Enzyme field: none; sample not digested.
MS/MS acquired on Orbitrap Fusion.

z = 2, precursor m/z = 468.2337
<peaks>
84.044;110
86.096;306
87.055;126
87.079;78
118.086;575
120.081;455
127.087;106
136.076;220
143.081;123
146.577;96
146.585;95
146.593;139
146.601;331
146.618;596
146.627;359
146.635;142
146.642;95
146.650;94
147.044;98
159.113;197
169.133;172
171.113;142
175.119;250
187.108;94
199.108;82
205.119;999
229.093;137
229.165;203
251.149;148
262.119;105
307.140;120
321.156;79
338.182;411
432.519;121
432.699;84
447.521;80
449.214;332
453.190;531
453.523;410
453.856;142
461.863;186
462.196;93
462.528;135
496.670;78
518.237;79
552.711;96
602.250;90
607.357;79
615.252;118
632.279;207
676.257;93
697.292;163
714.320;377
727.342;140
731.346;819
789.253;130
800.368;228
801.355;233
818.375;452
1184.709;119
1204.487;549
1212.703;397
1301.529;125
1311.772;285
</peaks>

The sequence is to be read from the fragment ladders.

Precursor m/z 468.2337, charge 2+, neutral mass 934.453 Da.

b series read N-terminus first; origin at a proton (1.007):
b2 143.081: +142.074 = tentatively A + A
b ion 518.237: +375.156 = a stretch of undetermined residues
b ion 632.279: +114.042 = N
b ion 731.346: +99.067 = V
b ion 818.375: +87.029 = S
From the end of the b ladder to the whole peptide (MH+, less water): 99.07 = V

The steps fix [142.074][375.156]NVSV, where a mass stands for residues that they leave open.

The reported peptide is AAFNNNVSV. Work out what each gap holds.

AA weighs 142.074, for the gap of 142.074.
FNN weighs 375.154, for the gap of 375.156.
The peptide's calculated mass is 934.451 Da.

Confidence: high
Fragment ions:
118.086  y1
205.119  y2
143.081  b2
518.237  b5
632.279  b6
731.346  b7
818.375  b8
187.108  y2-H2O
615.252  b6-NH3
714.320  b7-NH3
800.368  b8-H2O
801.355  b8-NH3
87.055  immonium N
120.081  immonium F